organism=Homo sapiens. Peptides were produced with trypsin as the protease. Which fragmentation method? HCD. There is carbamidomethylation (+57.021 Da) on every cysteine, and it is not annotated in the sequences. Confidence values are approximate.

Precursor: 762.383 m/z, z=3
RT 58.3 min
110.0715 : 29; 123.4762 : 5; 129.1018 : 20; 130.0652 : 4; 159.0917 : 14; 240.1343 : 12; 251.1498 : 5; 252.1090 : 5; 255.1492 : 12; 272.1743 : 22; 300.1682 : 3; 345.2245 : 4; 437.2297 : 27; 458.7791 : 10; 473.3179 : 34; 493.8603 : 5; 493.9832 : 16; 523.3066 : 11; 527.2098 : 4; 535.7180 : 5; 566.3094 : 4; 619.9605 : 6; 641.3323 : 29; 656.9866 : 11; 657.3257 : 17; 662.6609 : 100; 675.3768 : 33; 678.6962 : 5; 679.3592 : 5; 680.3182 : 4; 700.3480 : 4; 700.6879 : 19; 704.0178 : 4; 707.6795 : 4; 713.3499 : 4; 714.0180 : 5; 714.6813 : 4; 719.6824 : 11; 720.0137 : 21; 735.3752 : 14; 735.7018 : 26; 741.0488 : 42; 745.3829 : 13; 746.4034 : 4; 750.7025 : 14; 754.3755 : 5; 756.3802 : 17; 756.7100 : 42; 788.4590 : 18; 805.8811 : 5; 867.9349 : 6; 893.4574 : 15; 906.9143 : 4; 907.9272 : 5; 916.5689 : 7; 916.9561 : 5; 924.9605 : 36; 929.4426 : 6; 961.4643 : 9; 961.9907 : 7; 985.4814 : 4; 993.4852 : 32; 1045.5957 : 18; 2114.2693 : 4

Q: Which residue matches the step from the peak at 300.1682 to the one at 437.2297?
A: Spacing 137.0615 -> histidine (H), residue mass 137.0589.

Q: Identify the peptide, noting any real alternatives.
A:
1) WLHNEDQM[+15.9949]AVEKLSDGIRK (prob. 0.99)

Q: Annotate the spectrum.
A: Imm-H 110.0715, y1-H2O 129.1018, Imm-W 159.0917, int(LH) 251.1498, int(HN) 252.1090, a2 272.1743, b2 300.1682, b3 437.2297, y8++ 458.7791, y4 473.3179, y9++ 523.3066, b8-NH3++ 527.2098, b8++ 535.7180, y17+++ 662.6609, y6 675.3768, b5 680.3182, p-CH4SO+++ 741.0488, p-H2O+++ 756.3802, p-NH3+++ 756.7100, y7 788.4590, b13++ 805.8811, y15++ 867.9349, b15++ 906.9143, y8 916.5689, y16++ 924.9605, y17++ 993.4852, y9 1045.5957